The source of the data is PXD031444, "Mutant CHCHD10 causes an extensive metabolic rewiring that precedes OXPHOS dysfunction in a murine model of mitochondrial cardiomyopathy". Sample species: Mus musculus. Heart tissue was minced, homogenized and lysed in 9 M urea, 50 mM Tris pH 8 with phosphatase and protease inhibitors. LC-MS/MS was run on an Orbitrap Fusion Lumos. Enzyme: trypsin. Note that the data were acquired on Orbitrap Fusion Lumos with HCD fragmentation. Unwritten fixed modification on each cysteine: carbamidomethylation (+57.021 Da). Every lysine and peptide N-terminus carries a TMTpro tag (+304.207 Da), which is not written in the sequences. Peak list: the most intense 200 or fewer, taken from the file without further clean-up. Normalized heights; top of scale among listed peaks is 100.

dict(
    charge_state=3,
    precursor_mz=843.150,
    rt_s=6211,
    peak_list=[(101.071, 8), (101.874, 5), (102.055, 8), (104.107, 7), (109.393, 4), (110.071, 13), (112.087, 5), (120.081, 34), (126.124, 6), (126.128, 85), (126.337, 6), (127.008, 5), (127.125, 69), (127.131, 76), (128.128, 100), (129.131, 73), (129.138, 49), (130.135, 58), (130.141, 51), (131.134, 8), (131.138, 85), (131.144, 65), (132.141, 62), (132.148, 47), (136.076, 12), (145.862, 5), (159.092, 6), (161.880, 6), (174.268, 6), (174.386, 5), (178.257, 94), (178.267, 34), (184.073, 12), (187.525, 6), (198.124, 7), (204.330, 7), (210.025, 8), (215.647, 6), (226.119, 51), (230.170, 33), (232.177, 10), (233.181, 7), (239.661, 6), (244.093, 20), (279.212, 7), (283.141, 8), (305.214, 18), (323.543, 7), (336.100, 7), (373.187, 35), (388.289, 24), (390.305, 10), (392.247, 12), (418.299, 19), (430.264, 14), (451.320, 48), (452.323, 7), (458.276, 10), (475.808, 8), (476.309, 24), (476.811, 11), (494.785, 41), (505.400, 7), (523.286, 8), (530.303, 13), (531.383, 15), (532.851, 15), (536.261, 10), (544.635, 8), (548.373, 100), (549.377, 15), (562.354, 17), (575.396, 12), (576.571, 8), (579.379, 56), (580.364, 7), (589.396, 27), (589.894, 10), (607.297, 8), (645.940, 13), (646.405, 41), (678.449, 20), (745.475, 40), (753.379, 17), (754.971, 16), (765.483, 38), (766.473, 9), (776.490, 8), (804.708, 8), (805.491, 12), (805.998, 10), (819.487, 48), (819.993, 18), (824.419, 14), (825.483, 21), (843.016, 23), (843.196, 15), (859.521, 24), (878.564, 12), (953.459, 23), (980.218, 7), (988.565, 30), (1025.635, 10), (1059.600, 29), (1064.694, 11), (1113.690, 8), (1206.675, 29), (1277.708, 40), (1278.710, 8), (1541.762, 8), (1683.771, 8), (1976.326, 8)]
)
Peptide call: LIDVNEAFAPQFLSVQK - 99%
PTMs: only the fixed ones; Explained intensity: 56%; From protein: 3-ketoacyl-CoA thiolase, mitochondrial (Acaa2, Q8BWT1); Protein positions: 316-332; Precursor neutral mass: 2526.428 Da; Specificity: one end was not made by the enzyme; Residues the ladder does not order: P10-Q11
Assignments: y1 +K at 451.32, y2 +Q at 579.38, y3 +V at 678.45, y4 +S at 765.48, y5 +L at 878.56, y6 +F at 1025.64, b1 +L at 418.30, b2 +I at 531.38, b3 +D at 646.41, b4 +V at 745.48, b5 +N at 859.52, b6 +E at 988.57, b7 +A at 1059.60, b8 +F at 1206.68, b9 +A at 1277.71, y2-NH3 at 562.35, a1 at 390.31, internal-PQF at 373.19, immonium Q at 101.07, immonium E at 102.06, immonium F at 120.08, intact tag at 305.21, tag reporter at 126.12, tag reporter at 126.13, tag reporter at 127.13, tag reporter at 127.13, tag reporter at 128.13, tag reporter at 129.13, tag reporter at 129.14, tag reporter at 130.14, tag reporter at 130.14, tag reporter at 131.13, tag reporter at 131.14, tag reporter at 131.14, tag reporter at 132.14, tag reporter at 132.15, y1 13C at 452.32, b9 13C at 1278.71